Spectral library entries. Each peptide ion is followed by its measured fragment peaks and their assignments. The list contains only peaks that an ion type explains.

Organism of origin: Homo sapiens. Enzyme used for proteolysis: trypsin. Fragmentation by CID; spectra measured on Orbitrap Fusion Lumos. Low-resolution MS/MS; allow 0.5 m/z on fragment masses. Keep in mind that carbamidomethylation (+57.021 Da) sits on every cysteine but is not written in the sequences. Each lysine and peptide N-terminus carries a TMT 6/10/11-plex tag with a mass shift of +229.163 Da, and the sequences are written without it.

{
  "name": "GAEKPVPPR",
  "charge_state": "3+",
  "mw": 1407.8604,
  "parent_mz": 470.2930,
  "peakList": {"175.14": [73, "y1"], "352.22": [154, "y3-17"], "369.21": [81, "y3"], "422.80": [350, "b4^2"], "461.68": [518, "y6^2"], "464.28": [177, "precursor-18^3"], "487.31": [94, "b3"], "520.93": [999, "b6^2"], "526.45": [43, "y7^2"], "565.38": [129, "y5"], "569.56": [42, "b7^2"], "617.77": [130, "b8^2"]}
}
Assignment confidence: near certain

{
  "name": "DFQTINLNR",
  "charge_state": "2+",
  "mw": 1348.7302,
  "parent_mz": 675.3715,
  "peakList": {"345.27": [782, "b1"], "620.42": [633, "b3"], "629.47": [868, "y5"], "666.35": [986, "precursor-18^2"], "721.41": [406, "b4"], "834.47": [849, "b5"], "858.63": [478, "y7"], "948.47": [602, "b6"], "1005.49": [999, "y8"], "1175.68": [813, "b8"]}
}
Assignment confidence: near certain

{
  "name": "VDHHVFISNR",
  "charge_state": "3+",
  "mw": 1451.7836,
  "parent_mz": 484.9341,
  "peakList": {"376.34": [124, "y3"], "409.26": [509, "b5^2"], "436.88": [414, "y7^2"], "444.35": [759, "b2"], "445.38": [125, "b2 13C"], "478.96": [682, "precursor-18^3"], "505.28": [999, "y8^2"], "581.37": [273, "b3"], "636.38": [639, "y5"], "637.36": [95, "y5 13C"], "735.48": [297, "y6"]}
}
Assignment confidence: near certain